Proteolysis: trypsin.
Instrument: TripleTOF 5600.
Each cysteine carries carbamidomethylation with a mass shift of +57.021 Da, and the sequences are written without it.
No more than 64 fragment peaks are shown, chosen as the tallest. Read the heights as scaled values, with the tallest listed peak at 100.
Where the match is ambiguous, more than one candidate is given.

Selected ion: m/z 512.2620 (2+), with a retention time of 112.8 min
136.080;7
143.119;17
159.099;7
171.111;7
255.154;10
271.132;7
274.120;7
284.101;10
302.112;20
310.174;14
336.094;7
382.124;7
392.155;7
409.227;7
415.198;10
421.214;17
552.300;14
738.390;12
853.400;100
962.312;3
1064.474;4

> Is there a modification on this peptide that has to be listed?
No, none to report.

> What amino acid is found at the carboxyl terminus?
Lysine, symbol K.

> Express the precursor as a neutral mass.
1022.509 Da [(m/z − 1.00728) × 2].

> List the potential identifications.
GIDWLEYK (secure)

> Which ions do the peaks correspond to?
853.400: y6
302.112: internal DW
421.214: y3-18
143.119: a2
310.174: y2
552.300: y4
738.390: y5
415.198: internal IDW
171.111: b2

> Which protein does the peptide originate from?
Ferredoxin--NADP reductase, leaf isozyme 1, chloroplastic (LFNR1, Q9FKW6), residues 339 to 346; the same sequence is also encoded elsewhere (other genes: 4).

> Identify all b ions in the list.
b2.

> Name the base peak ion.
The peak at m/z 853.400 is the ion y6, which here means the last 6 residues (DWLEYK), charge 1+.